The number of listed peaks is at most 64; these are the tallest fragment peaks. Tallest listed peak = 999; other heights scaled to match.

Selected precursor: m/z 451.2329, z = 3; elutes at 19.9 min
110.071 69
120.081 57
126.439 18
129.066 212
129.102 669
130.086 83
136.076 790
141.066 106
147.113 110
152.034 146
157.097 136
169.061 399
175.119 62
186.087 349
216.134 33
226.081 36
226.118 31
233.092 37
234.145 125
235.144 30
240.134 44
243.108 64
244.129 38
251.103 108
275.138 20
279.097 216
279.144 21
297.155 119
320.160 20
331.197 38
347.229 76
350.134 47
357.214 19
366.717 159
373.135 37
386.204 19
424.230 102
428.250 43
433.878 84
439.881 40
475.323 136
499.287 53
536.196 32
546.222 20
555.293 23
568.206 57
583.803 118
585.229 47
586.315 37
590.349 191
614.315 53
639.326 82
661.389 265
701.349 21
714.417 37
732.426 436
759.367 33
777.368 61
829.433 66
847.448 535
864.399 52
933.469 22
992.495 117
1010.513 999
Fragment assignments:
  129.102 y1-H2O
  130.086 y1-NH3
  136.076 imm(Y)
  147.113 y1
  157.097 internal GV
  169.061 b2-NH3
  186.087 b2
  216.134 y2-H2O
  226.081 b3-NH3
  234.145 y2
  243.108 b3
  244.129 internal DK
  251.103 internal YD-CO
  279.097 internal YD
  320.160 internal GVY
  331.197 y6^2+
  347.229 y3
  350.134 internal YDA
  357.214 internal DKL
  366.717 y7^2+
  373.135 internal DAAD
  386.204 internal AADK
  424.230 y8^2+
  428.250 internal ADKL
  475.323 y4
  555.293 y10^2+
  583.803 y11^2+
  590.349 y5
  639.326 y12-NH3^2+
  661.389 y6
  714.417 y7-H2O
  732.426 y7
  829.433 y8-H2O
  847.448 y8
  992.495 y9-H2O
  1010.513 y9
Ranked matches:
#1 GQGVYDAADKLSK (very high)
Mass error: -0.8 ppm; Share of listed intensity explained: 81%; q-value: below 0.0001; Source protein: Amine oxidase (SMACR_00731, A0A8S9A3S4); Taxon: Sordaria macrospora; Measured neutral mass: 1350.677 Da

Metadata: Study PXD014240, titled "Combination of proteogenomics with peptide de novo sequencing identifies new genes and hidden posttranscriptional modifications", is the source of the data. The sample analysed here came from Sordaria macrospora. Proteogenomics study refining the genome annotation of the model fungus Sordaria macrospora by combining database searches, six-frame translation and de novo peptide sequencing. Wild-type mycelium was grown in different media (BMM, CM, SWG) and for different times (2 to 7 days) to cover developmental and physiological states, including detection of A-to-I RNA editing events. Recorded for this sample: strain: R19027 (wild type); genotype: wild type; genome: PRJNA391581; material: mycelium; time: 7 days; medium: BMM liquid medium; method: trypsin digestion, pH 8. Enzymatic digestion was performed using trypsin.